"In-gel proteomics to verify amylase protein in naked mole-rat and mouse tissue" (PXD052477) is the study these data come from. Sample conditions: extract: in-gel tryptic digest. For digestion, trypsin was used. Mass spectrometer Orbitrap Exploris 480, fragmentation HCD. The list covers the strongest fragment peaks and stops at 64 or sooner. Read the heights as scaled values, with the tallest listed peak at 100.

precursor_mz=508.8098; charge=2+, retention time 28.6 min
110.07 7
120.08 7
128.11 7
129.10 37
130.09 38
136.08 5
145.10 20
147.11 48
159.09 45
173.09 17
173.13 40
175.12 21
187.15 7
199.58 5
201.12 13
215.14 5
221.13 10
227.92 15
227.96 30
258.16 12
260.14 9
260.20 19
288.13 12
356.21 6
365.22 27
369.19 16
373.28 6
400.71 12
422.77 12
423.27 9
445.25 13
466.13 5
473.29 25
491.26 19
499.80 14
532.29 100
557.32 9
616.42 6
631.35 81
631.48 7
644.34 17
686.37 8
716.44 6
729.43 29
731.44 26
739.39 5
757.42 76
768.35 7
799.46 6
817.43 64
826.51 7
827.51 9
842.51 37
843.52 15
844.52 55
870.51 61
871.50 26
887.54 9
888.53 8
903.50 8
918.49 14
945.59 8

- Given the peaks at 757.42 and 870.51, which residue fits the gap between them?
  gap=113.09; residue=leucine or isoleucine (L/I); residue mass=113.08

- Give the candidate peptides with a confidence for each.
  1. ATLDRSLLK, confident, 99%

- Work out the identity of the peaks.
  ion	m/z
y1-H2O	129.10
y1-NH3	130.09
a2	145.10
y1	147.11
b2	173.09
y2	260.20
y3	373.28
y7 2+	422.77
y8 2+	473.29
p-H2O 2+	499.80
y5	616.42
b6	644.34
a7	729.43
y6	731.44
b7	757.42
y7-H2O	826.51
y7-NH3	827.51
a8	842.51
y7	844.52
b8	870.51
y8	945.59
Likely also present: VTWVSAQAR, charge 2, m/z 509.28; its peaks: y1 175.12, b2 201.12, y4 445.25, y5 532.29, y6 631.35, y7 817.43, y8 918.49